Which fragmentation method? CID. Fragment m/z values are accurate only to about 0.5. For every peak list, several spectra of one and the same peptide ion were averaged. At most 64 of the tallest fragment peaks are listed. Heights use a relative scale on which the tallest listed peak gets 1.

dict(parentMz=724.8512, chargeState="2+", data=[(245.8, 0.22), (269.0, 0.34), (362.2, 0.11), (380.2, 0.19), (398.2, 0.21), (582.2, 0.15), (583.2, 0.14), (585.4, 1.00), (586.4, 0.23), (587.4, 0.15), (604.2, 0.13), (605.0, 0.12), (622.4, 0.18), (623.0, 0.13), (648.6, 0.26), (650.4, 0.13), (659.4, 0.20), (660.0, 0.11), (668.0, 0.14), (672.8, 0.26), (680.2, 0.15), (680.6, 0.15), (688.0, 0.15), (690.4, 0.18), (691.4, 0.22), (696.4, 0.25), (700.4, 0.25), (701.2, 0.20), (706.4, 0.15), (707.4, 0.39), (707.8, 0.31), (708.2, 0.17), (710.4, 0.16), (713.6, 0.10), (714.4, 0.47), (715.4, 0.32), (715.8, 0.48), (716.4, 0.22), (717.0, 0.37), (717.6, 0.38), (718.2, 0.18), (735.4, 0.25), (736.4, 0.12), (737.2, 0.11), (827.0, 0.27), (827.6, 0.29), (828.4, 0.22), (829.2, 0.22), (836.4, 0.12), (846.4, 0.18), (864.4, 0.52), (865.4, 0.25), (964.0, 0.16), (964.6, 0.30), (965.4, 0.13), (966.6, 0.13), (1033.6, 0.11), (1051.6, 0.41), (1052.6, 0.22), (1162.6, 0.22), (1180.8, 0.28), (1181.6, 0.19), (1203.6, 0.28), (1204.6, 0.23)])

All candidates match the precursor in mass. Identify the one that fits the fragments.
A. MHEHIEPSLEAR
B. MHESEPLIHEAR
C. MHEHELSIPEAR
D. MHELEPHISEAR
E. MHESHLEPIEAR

Answer: E (MHESHLEPIEAR).

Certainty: confident
Matched peaks: 269.0 = b2 | 380.2 = b3-H2O | 398.2 = b3 | 585.4 = y5 | 586.4 = y5 13C | 604.2 = b5-H2O | 622.4 = b5 | 659.4 = y11^2+ | 696.4 = y6-H2O | 714.4 = y6 | 715.8 = p-H2O^2+ | 735.4 = b6 | 736.4 = b6 13C | 827.6 = y7 | 836.4 = a7 | 846.4 = b7-H2O | 864.4 = b7 | 865.4 = b7 13C | 964.6 = y8 | 965.4 = y8 13C | 1033.6 = y9-H2O | 1051.6 = y9 | 1052.6 = y9 13C | 1162.6 = y10-H2O | 1203.6 = b10 | 1204.6 = b10 13C